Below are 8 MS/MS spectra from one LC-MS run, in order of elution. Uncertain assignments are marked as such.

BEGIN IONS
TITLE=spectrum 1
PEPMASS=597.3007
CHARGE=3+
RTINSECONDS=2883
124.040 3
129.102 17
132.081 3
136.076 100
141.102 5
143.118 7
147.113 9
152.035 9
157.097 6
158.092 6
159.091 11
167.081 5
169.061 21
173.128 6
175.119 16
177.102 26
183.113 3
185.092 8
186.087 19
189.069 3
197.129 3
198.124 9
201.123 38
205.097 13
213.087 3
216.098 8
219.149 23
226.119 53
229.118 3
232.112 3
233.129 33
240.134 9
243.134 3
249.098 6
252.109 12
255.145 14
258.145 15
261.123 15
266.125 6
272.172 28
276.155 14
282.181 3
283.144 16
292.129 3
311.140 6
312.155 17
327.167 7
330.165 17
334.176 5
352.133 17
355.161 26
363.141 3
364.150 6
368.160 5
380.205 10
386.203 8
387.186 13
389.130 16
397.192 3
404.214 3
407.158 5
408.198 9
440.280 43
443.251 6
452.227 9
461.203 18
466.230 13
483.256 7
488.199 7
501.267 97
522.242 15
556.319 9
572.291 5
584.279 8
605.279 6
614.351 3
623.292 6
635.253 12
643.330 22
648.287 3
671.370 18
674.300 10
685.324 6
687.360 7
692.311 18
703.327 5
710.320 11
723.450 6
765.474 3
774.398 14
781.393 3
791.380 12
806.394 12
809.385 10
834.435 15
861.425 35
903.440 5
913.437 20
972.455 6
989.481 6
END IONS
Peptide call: AAQHNTSVFYGLPQEK
Certainty: very strong
Alternative assignments: none
Organism: Saccharomyces cerevisiae; Termini: one end was not made by the enzyme; Order not shown by the fragments: A1-H4
Identified fragments: y1-H2O+ 129.10, imm. Y 136.08, y1+ 147.11, y2-H2O+ 258.15, y2+ 276.16, int. SVF 334.18, int. PQE 355.16, int. FYG 368.16, a4+ 380.21, y3-H2O+ 386.20, y3-NH3+ 387.19, y3+ 404.21, b4+ 408.20, y4-H2O+ 483.26, y4+ 501.27, b5+ 522.24, b6-H2O+ 605.28, y5+ 614.35, b6+ 623.29, y6+ 671.37, b13-NH3++ 685.32, b7-H2O+ 692.31, b7+ 710.32, a8+ 781.39, b8-H2O+ 791.38, b8+ 809.39, y7+ 834.44

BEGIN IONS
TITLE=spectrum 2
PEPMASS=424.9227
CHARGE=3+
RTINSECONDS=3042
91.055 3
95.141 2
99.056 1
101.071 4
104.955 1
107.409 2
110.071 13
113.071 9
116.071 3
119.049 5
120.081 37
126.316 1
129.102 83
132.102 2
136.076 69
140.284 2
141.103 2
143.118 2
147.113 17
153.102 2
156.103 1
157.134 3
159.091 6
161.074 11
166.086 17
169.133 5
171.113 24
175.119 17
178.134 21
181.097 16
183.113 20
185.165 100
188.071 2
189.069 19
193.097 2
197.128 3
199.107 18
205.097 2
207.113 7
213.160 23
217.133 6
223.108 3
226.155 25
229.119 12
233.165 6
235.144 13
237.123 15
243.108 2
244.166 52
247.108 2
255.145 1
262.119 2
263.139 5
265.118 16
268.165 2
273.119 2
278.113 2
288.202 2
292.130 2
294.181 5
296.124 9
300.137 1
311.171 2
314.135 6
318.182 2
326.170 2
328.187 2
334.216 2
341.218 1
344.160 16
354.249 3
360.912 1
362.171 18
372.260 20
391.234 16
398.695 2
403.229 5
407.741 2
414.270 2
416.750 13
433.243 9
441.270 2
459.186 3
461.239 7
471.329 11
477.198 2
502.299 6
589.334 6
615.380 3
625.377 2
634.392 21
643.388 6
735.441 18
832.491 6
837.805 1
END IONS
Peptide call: LVLDPTYVKPK
Certainty: very strong
Alternative assignments: none
Organism: Saccharomyces cerevisiae; Termini: one end was not made by the enzyme; Order not shown by the fragments: L1-V2, L3-D4
Identified fragments: y1-H2O+ 129.10, imm. Y 136.08, y1+ 147.11, a2+ 185.17, b2+ 213.16, y2-H2O+ 226.16, y2+ 244.17, int. DPT-H2O 296.12, int. DPT 314.14, int. LDP 326.17, int. VLD 328.19, int. PTY-H2O 344.16, y3-H2O+ 354.25, int. PTY 362.17, y3+ 372.26, int. YVK 391.23, y7-H2O++ 407.74, y7++ 416.75, b4+ 441.27, int. PTYV 461.24, y4+ 471.33, int. DPTY 477.20, int. PTYVK 589.33, y5+ 634.39, y6+ 735.44, y7+ 832.49

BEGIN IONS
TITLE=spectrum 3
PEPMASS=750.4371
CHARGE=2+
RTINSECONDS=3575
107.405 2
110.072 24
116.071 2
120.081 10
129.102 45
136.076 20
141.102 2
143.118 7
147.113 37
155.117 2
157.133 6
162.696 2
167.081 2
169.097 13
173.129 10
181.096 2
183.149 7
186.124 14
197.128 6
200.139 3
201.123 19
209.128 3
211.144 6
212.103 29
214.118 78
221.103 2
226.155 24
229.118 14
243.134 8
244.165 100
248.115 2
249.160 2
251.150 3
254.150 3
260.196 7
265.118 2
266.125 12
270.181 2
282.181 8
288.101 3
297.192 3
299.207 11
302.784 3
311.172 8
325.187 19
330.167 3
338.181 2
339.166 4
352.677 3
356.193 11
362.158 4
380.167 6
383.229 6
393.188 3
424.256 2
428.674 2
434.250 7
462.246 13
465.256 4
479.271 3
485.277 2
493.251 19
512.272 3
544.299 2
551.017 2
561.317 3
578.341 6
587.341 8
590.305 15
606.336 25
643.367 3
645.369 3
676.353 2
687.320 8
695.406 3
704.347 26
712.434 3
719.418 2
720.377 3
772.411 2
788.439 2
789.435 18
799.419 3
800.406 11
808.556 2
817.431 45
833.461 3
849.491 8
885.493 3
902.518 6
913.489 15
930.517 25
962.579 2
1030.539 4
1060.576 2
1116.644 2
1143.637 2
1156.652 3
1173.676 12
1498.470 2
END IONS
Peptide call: GGVLPNIHQNLLPK
Certainty: very strong
Alternative assignments: none
Termini: one end was not made by the enzyme; Order not shown by the fragments: G1-V3, Q9-N10
Identified fragments: imm. H 110.07, y1-H2O+ 129.10, y1+ 147.11, a3+ 186.12, b3+ 214.12, y2-H2O+ 226.16, y2+ 244.17, int. GVL 270.18, int. LPN 325.19, int. QNL 356.19, int. HQN 380.17, b5+ 424.26, int. PNIH 462.25, int. NIHQ 493.25, y10++ 587.34, int. PNIHQ 590.31, y6-NH3+ 695.41, int. PNIHQN 704.35, y6+ 712.43, b8+ 788.44, y7+ 849.49, y8+ 962.58, b10+ 1030.54, b11+ 1143.64, y10-NH3+ 1156.65, y10+ 1173.68

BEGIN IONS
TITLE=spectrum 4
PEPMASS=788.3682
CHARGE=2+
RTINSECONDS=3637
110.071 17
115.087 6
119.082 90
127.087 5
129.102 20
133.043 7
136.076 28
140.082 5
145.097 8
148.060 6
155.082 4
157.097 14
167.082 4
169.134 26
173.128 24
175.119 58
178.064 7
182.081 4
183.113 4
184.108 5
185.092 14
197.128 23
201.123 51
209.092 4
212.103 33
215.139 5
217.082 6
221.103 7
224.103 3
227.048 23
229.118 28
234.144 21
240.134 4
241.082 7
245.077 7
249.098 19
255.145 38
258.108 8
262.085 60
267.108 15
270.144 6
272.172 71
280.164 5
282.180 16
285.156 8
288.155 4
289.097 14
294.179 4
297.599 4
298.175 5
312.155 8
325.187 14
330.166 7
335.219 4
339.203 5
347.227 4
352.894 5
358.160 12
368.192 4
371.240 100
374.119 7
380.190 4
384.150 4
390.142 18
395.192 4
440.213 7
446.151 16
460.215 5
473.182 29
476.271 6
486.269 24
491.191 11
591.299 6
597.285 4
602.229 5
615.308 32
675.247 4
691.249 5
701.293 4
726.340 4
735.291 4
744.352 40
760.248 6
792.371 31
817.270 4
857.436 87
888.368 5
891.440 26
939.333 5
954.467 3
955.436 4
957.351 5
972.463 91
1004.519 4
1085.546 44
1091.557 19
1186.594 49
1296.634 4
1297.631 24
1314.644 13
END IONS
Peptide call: TC[+57.0215]QTIDIEEDVPR
Certainty: very strong
Alternative assignments: none
Organism: Saccharomyces cerevisiae; Termini: one end was not made by the enzyme; Order not shown by the fragments: T1-C2
Identified fragments: imm. C(cam) 133.04, int. VP-CO 169.13, y1+ 175.12, int. VP 197.13, int. ID-CO 201.12, int. TI 215.14, int. ED-CO 217.08, int. ID 229.12, int. ED 245.08, y2-NH3+ 255.15, b2+ 262.09, y2+ 272.17, int. C[+57.0215]Q 289.10, int. DVP 312.16, int. TID 330.17, int. DIE 358.16, y3+ 371.24, int. EED 374.12, b3+ 390.14, b4-H2O+ 473.18, y4+ 486.27, b4+ 491.19, y5+ 615.31, b6-H2O+ 701.29, y6-H2O+ 726.34, y6+ 744.35, y7+ 857.44, y8-NH3+ 955.44, y8+ 972.46, y9+ 1085.55, y10+ 1186.59, y11-H2O+ 1296.63, y11-NH3+ 1297.63, y11+ 1314.64

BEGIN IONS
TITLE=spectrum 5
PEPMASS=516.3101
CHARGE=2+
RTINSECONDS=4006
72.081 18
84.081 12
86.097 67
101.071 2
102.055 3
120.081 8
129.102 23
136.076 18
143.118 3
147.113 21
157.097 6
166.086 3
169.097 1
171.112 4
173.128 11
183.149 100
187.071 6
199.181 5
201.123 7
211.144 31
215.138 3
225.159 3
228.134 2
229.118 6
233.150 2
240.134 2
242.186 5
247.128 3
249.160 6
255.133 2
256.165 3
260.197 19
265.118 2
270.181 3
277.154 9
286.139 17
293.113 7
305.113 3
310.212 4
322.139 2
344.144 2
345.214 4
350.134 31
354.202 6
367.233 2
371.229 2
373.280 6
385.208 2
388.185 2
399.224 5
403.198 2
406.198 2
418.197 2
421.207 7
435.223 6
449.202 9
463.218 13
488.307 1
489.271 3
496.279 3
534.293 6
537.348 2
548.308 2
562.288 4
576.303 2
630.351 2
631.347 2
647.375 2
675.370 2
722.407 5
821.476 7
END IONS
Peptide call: PIVGEYLLK
Certainty: very strong
Alternative assignments: none
Organism: Saccharomyces cerevisiae; Termini: one end was not made by the enzyme; Order not shown by the fragments: P1-I2
Identified fragments: imm. V 72.08, imm. K-NH3 84.08, imm. L/I 86.10, imm. E 102.06, y1-H2O+ 129.10, imm. Y 136.08, y1+ 147.11, int. VG 157.10, a2+ 183.15, int. GE 187.07, b2+ 211.14, y2-H2O+ 242.19, int. YL-CO 249.16, y2+ 260.20, int. EY-CO 265.12, int. IVG 270.18, int. YL 277.15, int. VGE 286.14, int. EY 293.11, b3+ 310.21, int. GEY 350.13, b4+ 367.23, y3+ 373.28, int. EYL-H2O 388.19, int. IVGE 399.22, int. EYL 406.20, int. VGEY 449.20, int. GEYL 463.22, b5+ 496.28, y5-H2O+ 647.38, y6+ 722.41, y7+ 821.48

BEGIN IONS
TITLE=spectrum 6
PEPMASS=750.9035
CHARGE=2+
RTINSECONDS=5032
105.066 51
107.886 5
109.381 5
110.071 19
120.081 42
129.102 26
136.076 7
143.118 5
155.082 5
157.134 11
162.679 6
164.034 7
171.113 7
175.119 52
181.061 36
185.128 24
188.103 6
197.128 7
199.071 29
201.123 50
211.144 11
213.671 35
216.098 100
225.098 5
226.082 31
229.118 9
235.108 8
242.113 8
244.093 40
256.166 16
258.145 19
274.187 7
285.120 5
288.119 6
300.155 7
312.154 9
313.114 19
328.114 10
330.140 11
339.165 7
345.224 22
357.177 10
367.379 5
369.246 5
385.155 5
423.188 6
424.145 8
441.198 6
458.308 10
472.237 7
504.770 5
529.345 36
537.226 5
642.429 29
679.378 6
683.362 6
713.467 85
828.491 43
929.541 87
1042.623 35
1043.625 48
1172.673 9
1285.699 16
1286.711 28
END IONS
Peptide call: SQNELTDAIALAVR
Certainty: very strong
Alternative assignments: none
Organism: Saccharomyces cerevisiae; Termini: one end was not made by the enzyme; Order not shown by the fragments: S1-Q2
Identified fragments: int. AV-CO 143.12, int. AI-CO 157.13, int. AV 171.11, y1+ 175.12, int. AI 185.13, a2+ 188.10, b2-NH3+ 199.07, b2+ 216.10, int. NE-H2O 226.08, int. NE 244.09, int. AIA 256.17, y2+ 274.19, int. TDA 288.12, int. DAI 300.16, b3-NH3+ 313.11, b3+ 330.14, int. NEL-H2O 339.17, y3+ 345.22, int. NEL 357.18, int. AIAL 369.25, y4+ 458.31, y5+ 529.35, y6+ 642.43, y7+ 713.47, y8+ 828.49, y9+ 929.54, y10+ 1042.62, y12+ 1285.70

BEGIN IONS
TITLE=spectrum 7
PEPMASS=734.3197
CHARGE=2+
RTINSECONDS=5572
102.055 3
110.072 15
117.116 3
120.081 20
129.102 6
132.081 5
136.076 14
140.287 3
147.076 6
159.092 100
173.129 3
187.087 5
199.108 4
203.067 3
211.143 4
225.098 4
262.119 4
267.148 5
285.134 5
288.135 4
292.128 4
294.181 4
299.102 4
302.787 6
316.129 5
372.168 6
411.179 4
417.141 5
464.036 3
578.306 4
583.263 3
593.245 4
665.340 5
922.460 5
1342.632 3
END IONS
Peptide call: DDWEAWSHFFK
Certainty: moderate
Alternative assignments: none
Identified fragments: imm. E 102.06, imm. H 110.07, imm. F 120.08, y1-H2O+ 129.10, imm. W 159.09, a2+ 203.07, int. SH 225.10, int. HF 285.13, int. WE-CO 288.14, y2+ 294.18, int. WE 316.13, int. SHF 372.17, int. WSH 411.18, b3+ 417.14, y4+ 578.31, y5+ 665.34, y7+ 922.46

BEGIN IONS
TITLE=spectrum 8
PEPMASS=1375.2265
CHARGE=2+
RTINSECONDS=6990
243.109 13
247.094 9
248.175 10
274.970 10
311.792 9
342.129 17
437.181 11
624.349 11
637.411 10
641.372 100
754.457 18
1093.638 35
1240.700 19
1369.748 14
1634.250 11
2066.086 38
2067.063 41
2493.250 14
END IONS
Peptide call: LVQNQTPEDILEEFPEIIPLQQR
Certainty: strong
Alternative assignments: none
Organism: Saccharomyces cerevisiae; Order not shown by the fragments: L1-T6, P7-E12, P15-I17, P19-R23
Identified fragments: int. QN 243.11, int. PED 342.13, y5-NH3+ 624.35, y5+ 641.37, y6+ 754.46, y9+ 1093.64, y10+ 1240.70, y11+ 1369.75, y17+ 2066.09

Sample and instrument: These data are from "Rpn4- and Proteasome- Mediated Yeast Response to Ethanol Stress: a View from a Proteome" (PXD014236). The sample originates from Saccharomyces cerevisiae. Baker's yeast strains (wild type, RPN4 deletion, and reduced-proteasome PRE1 promoter mutant) were exposed briefly to ethanol. The proteomes were compared to see how the ubiquitin-proteasome system and Rpn4 shape the ethanol stress response. Proteolytic enzyme: trypsin. Mass spectrometer used: Q Exactive HF.